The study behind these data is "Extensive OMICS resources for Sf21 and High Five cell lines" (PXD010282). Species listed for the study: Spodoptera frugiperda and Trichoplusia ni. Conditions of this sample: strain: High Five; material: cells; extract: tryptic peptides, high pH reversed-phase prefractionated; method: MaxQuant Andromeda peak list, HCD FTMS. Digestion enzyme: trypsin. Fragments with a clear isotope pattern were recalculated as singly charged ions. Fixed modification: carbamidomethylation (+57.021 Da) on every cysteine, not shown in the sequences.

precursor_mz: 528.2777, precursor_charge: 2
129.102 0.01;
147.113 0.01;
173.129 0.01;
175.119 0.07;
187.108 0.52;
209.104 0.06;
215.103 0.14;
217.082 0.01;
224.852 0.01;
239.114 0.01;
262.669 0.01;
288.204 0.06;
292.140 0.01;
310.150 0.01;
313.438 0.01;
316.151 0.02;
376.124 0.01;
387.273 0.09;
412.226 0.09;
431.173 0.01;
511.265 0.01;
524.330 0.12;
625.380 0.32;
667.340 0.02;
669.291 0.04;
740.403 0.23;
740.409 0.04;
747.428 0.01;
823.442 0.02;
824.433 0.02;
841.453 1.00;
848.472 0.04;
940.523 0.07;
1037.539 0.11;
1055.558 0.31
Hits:
- DVTDTHVIR, 99%
PTMs: none
Monoisotopic mass: 1054.5407 Da
Precursor mass error: +0.1 ppm
Matched intensity: 80%
Precursor neutral mass: 1054.541 Da
Explained peaks: {"y1+": 175.119, "y2+": 288.204, "y3+": 387.273, "y4+": 524.330, "y4++": 262.669, "y5+": 625.380, "y6+": 740.403, "y7+": 841.453, "y8+": 940.523, "b2+": 215.103, "b3+": 316.151, "b4+": 431.173, "b6+": 669.291, "y7-H2O+": 823.442, "y7-NH3+": 824.433, "y7-H2O++": 412.226, "a2+": 187.108, "int(TD)": 217.082, "int(TH)": 239.114}